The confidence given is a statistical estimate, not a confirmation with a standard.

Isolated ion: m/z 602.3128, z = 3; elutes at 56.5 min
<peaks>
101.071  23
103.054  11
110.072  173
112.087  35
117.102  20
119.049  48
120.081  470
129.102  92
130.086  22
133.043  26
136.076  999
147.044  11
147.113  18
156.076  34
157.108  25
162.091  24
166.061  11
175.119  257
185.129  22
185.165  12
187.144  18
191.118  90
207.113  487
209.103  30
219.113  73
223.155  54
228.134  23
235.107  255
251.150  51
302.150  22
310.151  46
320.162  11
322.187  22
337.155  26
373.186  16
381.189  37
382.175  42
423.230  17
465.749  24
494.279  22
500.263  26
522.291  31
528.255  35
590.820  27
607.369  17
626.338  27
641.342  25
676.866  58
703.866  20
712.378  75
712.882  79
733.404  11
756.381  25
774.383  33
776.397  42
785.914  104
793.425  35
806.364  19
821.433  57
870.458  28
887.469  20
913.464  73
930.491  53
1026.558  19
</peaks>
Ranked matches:
1. YAFATAHIHGEIYRR - secure
Monoisotopic mass: 1803.9169 Da | Matched intensity: 85% | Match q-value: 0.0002 | Precursor neutral mass: 1803.917 Da
Fragment assignments: immonium H (110.07); immonium R-17 (112.09); immonium F (120.08); immonium Y (136.08); y1-18 (157.11); y1 (175.12); internal AF-28 (191.12); a2 (207.11); internal AH (209.10); internal AF (219.11); internal HI-28 (223.16); b2 (235.11); internal HI (251.15); internal FAT-18 (302.15); internal TAH (310.15); internal FAT (320.16); internal AHI (322.19); internal ATAH (381.19); b3 (382.18); y7^2 (465.75); y3 (494.28); y8^2 (522.29); y9^2 (590.82); y4 (607.37); y10^2 (626.34); y11^2 (676.87); y12-17^2 (703.87); y12^2 (712.38); y12^2 iso1 (712.88); y6-17 (776.40); y13^2 (785.91); y6 (793.43); y14^2 (821.43); y7-17 (913.46); y7 (930.49)

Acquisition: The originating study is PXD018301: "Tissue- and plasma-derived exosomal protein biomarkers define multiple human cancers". Organisms in this study: Homo sapiens and Mus musculus. The sample: strain: Pan02 (pancreatic cancer cell line); material: exosomes from cell culture supernatant; extract: sequential ultracentrifugation, tryptic digest. The digest was prepared with trypsin. Fragmentation was carried out by HCD.